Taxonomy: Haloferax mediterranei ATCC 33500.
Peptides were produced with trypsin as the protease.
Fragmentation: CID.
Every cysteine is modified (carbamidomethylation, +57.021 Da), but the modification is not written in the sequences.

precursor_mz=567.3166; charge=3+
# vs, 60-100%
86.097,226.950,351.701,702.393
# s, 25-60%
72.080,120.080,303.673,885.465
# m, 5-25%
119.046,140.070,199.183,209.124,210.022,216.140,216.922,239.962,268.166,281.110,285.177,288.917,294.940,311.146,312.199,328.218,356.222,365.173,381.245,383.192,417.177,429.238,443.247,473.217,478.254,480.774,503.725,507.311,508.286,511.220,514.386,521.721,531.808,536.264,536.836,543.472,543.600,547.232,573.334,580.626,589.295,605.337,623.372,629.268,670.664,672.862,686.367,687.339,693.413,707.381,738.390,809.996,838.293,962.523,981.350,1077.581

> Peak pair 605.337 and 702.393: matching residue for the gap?
The peaks are 97.056 apart, matching proline (P) with residue mass 97.053.

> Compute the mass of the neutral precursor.
1698.928 Da; that is (m/z − 1.00728) times 3.

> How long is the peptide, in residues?
15 residues.

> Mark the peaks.
y4 at 508.286, y5 +P at 605.337, y6 +P at 702.393, y6^2 at 351.701, y8 +FI at 962.523, y9 +N[Deamidated] at 1077.581, y12^2 +PGI at 672.862, b3 +LLE at 356.222, b6 +PGI at 623.372, b7 +N[Deamidated] at 738.390, b8 +F at 885.465, a2 at 199.183, a3 at 328.218, int. PGI at 268.166, int. PGIN[Deamidated] at 383.192, immonium V at 72.080, immonium L/I at 86.097, immonium F at 120.080

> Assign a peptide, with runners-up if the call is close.
1) LLEPGIN[Deamidated]FIPPFVSR - almost certain, 98%

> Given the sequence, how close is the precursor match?
The error is -3.8 ppm relative to the theoretical m/z of 567.3188.